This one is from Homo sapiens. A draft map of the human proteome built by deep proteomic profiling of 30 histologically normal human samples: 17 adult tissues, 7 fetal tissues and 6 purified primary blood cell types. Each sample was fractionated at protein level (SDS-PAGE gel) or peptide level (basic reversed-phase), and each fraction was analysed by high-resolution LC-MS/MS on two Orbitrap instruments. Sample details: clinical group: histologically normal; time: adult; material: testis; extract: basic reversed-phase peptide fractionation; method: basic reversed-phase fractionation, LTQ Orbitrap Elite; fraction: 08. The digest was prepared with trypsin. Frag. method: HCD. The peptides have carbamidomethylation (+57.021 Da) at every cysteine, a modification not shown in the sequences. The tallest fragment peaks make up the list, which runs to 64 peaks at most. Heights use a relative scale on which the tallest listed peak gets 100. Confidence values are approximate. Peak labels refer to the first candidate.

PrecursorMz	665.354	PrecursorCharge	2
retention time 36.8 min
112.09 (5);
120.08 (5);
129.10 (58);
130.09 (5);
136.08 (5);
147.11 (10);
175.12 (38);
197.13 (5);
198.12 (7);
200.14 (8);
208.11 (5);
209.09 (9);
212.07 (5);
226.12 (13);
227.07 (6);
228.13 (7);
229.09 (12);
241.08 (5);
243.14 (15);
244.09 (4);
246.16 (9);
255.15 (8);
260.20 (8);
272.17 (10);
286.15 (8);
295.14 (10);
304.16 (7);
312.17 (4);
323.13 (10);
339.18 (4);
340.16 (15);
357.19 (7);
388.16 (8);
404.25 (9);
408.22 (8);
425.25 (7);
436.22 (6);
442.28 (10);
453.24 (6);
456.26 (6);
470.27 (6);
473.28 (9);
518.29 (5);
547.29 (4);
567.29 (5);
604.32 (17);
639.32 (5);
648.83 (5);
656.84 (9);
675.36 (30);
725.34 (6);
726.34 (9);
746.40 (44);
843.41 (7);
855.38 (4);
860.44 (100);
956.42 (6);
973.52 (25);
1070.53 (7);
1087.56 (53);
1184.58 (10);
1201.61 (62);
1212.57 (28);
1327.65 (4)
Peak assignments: 112.09 -> imm(R-NH3); 175.12 -> y1; 200.14 -> internal NL-CO; 226.12 -> b2-NH3; 228.13 -> internal NL; 229.09 -> internal NN; 243.14 -> b2; 246.16 -> y2; 339.18 -> b3-H2O; 340.16 -> b3-NH3; 357.19 -> b3; 388.16 -> internal NAAM; 442.28 -> a4; 453.24 -> b4-NH3; 456.26 -> y4-NH3; 470.27 -> b4; 473.28 -> y4; 567.29 -> b5-NH3; 604.32 -> y5; 656.84 -> p-NH3^2; 675.36 -> y6; 746.40 -> y7; 843.41 -> y8-NH3; 860.44 -> y8; 973.52 -> y9; 1070.53 -> y10-NH3; 1087.56 -> y10; 1184.58 -> y11-NH3; 1201.61 -> y11
Ranking:
1. KNNLNAAMNIAR | 99%
Cleavages seen: 10 of 11; Protein match: RING finger protein 17 (RNF17, Q9BXT8); Protein positions: 234-245; Species: Homo sapiens; Order taken from the database: N9-I10